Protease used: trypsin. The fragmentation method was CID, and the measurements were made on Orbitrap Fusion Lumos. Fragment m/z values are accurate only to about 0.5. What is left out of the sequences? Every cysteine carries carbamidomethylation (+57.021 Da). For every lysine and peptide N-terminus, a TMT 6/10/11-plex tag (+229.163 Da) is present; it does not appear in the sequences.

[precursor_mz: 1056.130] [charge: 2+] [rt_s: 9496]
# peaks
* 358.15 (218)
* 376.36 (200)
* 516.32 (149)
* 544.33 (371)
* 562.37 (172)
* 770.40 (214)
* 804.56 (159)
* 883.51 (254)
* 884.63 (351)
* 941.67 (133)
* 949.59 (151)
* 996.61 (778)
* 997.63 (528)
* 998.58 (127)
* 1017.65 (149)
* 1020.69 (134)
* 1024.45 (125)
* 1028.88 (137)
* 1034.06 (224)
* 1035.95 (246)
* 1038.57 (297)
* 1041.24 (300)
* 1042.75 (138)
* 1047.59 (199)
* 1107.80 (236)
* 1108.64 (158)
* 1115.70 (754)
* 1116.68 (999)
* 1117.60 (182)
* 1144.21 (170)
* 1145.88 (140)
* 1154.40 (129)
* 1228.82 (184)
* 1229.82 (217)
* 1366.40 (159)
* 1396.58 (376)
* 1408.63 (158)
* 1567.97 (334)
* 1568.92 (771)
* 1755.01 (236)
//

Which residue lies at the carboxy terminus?
It is lysine (K).

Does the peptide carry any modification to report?
No, nothing to report.

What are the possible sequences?
QWPELIPTLIESVK
Chance of being right: 99%

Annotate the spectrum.
358.15 [b1], 376.36 [y1], 516.32 [a2], 544.33 [b2], 562.37 [y3], 770.40 [b4], 804.56 [y5], 883.51 [b5], 996.61 [b6], 997.63 [b6 isotope], 1115.70 [y8], 1228.82 [y9], 1567.97 [y12]

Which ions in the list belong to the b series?
b1, b2, b4, b5 and b6.